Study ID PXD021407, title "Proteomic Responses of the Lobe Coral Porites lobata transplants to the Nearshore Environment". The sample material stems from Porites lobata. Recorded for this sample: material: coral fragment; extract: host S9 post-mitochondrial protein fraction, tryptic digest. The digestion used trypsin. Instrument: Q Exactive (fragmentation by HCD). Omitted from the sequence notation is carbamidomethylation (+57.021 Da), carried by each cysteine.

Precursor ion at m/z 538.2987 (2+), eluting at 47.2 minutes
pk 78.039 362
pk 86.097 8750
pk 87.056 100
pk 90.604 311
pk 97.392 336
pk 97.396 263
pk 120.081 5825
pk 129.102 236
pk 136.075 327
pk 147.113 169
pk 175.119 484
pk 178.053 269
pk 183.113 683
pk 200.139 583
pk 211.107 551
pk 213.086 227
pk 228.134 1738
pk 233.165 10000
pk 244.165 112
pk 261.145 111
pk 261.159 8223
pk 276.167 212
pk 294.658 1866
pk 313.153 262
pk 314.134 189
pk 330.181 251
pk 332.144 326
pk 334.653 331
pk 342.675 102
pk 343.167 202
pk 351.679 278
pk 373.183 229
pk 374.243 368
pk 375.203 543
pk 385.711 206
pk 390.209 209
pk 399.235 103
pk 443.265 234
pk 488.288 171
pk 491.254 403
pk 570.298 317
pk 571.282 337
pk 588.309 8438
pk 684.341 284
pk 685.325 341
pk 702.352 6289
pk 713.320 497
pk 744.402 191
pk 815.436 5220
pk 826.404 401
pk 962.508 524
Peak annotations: y(1) (175.119) | y(2) (276.167) | y(3) (390.209) | y(4) (491.254) | y(5) (588.309) | y(5)^2 (294.658) | y(6) (702.352) | y(6)^2 (351.679) | y(7) (815.436) | y(8) (962.508) | b(2) (261.159) | b(3) (374.243) | b(4) (488.288) | y(3)-NH3 (373.183) | y(5)-H2O (570.298) | y(5)-NH3 (571.282) | y(6)-H2O (684.341) | y(6)-NH3 (685.325) | y(6)-H2O^2 (342.675) | y(6)-NH3^2 (343.167) | a(2) (233.165) | internal IN-CO (200.139) | internal IN (228.134) | internal NPT (313.153) | internal FIN (375.203) | imm L/I (86.097) | imm N (87.056) | imm F (120.081)
Interpretation: LFINPTNTR
Confidence in the match: firm
Other contenders: none found
Modifications: none; Monoisotopic mass: 1074.5822 Da; Mass error: +0.6 ppm; Taxon: Porites lobata; Precursor neutral mass: 1074.583 Da; Residues the ladder does not order: none